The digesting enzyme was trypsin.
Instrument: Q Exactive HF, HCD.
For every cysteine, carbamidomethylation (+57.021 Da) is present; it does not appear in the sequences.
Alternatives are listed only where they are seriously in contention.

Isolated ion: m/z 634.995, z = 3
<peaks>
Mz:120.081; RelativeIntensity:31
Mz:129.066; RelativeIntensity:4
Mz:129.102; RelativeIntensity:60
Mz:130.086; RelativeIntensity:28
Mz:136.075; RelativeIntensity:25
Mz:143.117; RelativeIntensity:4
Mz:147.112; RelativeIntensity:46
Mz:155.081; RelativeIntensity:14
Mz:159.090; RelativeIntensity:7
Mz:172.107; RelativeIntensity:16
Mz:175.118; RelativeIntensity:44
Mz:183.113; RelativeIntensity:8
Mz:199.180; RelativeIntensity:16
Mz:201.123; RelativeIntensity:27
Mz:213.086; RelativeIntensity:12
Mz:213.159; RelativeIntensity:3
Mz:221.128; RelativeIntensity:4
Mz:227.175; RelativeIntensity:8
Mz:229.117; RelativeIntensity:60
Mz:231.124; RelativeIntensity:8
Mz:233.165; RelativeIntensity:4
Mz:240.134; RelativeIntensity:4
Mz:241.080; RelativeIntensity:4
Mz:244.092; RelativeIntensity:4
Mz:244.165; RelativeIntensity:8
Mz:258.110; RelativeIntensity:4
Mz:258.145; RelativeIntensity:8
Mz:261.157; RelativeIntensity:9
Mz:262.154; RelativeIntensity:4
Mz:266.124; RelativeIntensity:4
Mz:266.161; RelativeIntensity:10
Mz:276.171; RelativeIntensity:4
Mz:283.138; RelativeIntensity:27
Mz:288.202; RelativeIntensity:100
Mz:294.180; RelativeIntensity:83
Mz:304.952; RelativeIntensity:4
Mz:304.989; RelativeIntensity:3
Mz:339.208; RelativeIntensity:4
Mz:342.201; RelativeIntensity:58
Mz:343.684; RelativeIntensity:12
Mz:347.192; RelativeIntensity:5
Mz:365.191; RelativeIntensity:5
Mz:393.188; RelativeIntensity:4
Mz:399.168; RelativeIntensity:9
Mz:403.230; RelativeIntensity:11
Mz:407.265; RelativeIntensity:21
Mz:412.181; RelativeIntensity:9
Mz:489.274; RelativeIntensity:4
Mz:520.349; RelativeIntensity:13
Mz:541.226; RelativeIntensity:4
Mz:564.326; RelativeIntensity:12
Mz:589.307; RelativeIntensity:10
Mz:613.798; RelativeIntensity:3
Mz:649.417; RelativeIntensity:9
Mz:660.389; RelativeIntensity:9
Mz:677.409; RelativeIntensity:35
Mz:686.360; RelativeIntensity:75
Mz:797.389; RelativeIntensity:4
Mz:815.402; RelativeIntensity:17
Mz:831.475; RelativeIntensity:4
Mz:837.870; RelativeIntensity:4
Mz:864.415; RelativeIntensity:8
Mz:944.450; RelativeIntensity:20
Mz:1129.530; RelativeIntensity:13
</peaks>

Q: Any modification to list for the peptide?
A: No.

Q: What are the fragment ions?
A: Imm-W at 159.090, y1 at 175.118, b2 at 266.161, int(PGQ) at 283.138, y2 at 288.202, b6(2+) at 339.208, y5(2+) at 343.684, int(HQV) at 365.191, int(PWD) at 399.168, y3 at 403.230, int(PGQE) at 412.181, int(PGQEE) at 541.226, b5 at 564.326, y4 at 589.307, y10(2+) at 613.798, a6 at 649.417, b6-17 at 660.389, b6 at 677.409, y5 at 686.360, y6-18 at 797.389, y6 at 815.402, b8 at 831.475, y7 at 944.450, y9 at 1129.530

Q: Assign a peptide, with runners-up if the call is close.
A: KHQVALPGQEEPWDIR (almost certain)